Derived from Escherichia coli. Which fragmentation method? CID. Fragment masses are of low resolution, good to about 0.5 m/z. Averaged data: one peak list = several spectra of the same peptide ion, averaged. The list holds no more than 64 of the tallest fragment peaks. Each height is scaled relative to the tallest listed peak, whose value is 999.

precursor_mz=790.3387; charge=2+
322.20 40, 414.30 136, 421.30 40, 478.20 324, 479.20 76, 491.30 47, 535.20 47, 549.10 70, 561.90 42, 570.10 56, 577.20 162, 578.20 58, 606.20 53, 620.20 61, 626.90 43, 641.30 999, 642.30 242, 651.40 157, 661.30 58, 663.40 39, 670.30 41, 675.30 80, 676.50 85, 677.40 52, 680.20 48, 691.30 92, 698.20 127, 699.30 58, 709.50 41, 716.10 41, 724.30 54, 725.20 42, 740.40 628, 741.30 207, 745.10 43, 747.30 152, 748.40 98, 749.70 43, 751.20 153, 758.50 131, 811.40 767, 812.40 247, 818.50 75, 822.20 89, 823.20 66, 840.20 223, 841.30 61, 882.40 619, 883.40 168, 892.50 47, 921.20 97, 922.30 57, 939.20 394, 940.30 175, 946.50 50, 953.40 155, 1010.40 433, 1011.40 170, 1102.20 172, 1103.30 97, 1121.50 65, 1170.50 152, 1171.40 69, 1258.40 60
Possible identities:
1) YDMC(+57.02)GAAAVYGVM(+15.99)R, probability 0.99
Molecular formula: C66H102N18O21S3 | Explained intensity: 74% | Taxon: Escherichia coli
Marked peaks: {"322.20": "y2", "421.30": "y3", "478.20": "y4", "641.30": "y5", "740.40": "y6", "811.40": "y7", "882.40": "y8", "953.40": "y9", "1010.40": "y10", "1170.50": "y11", "651.40": "y12^2", "570.10": "b4", "698.20": "b6", "840.20": "b8", "939.20": "b9", "1258.40": "b12", "680.20": "b6-H2O", "751.20": "b7-H2O", "822.20": "b8-H2O", "670.30": "a6", "479.20": "y4 iso1", "642.30": "y5 iso1", "699.30": "b6 iso1", "741.30": "y6 iso1", "812.40": "y7 iso1", "841.30": "b8 iso1", "883.40": "y8 iso1", "940.30": "b9 iso1", "1011.40": "y10 iso1", "1171.40": "y11 iso1"}